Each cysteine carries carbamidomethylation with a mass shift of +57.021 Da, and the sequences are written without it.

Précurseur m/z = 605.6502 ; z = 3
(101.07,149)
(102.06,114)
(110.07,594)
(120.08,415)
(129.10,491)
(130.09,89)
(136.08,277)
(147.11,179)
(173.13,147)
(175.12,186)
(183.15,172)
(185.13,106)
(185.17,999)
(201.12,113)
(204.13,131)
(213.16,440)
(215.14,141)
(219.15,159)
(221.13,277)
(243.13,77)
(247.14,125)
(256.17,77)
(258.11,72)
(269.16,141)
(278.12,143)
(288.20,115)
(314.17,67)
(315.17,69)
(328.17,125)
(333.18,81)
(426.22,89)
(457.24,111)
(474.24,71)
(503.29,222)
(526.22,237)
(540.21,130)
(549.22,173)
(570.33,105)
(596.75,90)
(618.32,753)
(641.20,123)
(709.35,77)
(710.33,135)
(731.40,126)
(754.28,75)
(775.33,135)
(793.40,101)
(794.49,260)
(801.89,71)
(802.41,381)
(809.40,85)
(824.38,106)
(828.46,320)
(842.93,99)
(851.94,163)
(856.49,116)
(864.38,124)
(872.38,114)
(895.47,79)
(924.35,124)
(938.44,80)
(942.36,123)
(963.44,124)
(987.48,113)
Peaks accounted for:
y1: 175.12
y5: 503.29
y6: 618.32
y7: 731.40
y8: 828.46
y14 2+: 801.89
b2: 213.16
b8: 987.48
a2: 185.17
imm. E: 102.06
Top candidate: IVLDKCEEPIN[Deamidated]GAVTR - 90%
Elemental formula: C77H131N21O27S | Theoretical neutral mass: 1813.9244 Da | Bond coverage: 6 of 15 | Source protein: Fibrillin-2-like (LOC116300762, A0A6P8IFT4) | Precursor neutral mass: 1813.929 Da | Order taken from the database: I1-V2, L3-E8, G12-T15

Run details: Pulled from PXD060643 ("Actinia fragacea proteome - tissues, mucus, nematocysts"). This one is from Actinia fragacea. Sample conditions: extract: SDT buffer protein extract, trypsin digest. Digestion of the proteins employed trypsin. The peptide ions were fragmented by HCD; the mass spectrometer was Q Exactive HF.